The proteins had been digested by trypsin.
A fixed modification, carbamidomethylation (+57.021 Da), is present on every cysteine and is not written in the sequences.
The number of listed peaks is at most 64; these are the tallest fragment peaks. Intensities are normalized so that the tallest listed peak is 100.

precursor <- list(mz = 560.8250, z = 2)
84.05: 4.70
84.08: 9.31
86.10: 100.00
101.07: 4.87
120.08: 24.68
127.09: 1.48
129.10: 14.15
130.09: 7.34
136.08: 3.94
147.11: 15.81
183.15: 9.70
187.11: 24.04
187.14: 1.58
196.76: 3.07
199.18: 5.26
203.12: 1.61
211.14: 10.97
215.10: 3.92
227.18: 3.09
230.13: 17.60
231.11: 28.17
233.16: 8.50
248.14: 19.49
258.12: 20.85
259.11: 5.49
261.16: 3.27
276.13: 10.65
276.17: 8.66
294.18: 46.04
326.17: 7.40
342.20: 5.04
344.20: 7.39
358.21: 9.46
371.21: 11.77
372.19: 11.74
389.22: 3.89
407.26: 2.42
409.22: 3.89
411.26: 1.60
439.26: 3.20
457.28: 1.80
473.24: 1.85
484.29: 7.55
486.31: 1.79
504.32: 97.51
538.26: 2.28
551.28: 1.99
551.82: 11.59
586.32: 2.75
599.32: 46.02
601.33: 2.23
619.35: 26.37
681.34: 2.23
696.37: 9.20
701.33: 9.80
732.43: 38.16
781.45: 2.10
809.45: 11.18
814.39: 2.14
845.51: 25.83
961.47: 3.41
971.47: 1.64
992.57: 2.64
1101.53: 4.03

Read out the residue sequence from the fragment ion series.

Converting the precursor at m/z 560.8250 (2+) to neutral mass gives 1119.635 Da.

y series, read from the C-terminus, beginning at water plus a proton (19.018):
y1 147.11: +128.09 = K
y2 294.18: +147.07 = F
y3 407.26: +113.08 = L/I
y4 504.32: +97.06 = P
y5 619.35: +115.03 = D
y6 732.43: +113.08 = L/I
y7 845.51: +113.08 = L/I
Whole peptide (MH+) minus the last y ion: 275.13 = a gap that could be F + Q, or K + M(+15.99)

b-ion series, N-terminus onward, starting at 1.007 (a proton):
b2 276.13: +275.12 = a gap that could be F + Q, or K + M(+15.99)
b3 389.22: +113.09 = L/I

Result: [275.12 Da]LLDPLFK, incomplete where a mass is shown. Read L as L or I.

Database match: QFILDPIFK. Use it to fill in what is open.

- QF: calculated 275.127, observed 275.12
Its calculated mass is 1119.633 Da, and the precursor gives 1119.635.

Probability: 99%
Assigned peaks: 84.05 [imm(Q-NH3)]; 84.08 [imm(K-NH3)]; 86.10 [imm(L/I)]; 101.07 [a1]; 120.08 [imm(F)]; 129.10 [y1-H2O]; 130.09 [y1-NH3]; 147.11 [y1]; 183.15 [internal-PI-CO]; 199.18 [internal-IL-CO]; 211.14 [internal-PI]; 227.18 [internal-IL]; 233.16 [internal-FI-CO]; 248.14 [a2]; 258.12 [b2-H2O]; 259.11 [b2-NH3]; 261.16 [internal-FI]; 276.13 [b2]; 276.17 [y2-H2O]; 294.18 [y2]; 326.17 [internal-LDP]; 342.20 [internal-ILD]; 358.21 [internal-PIF]; 371.21 [b3-H2O]; 372.19 [b3-NH3]; 389.22 [b3]; 407.26 [y3]; 439.26 [internal-ILDP]; 473.24 [internal-DPIF]; 484.29 [b4-H2O]; 486.31 [y4-H2O]; 504.32 [y4]; 551.82 [precursor-H2O(2+)]; 599.32 [b5-H2O]; 601.33 [y5-H2O]; 619.35 [y5]; 696.37 [b6-H2O]; 732.43 [y6]; 809.45 [b7-H2O]; 845.51 [y7]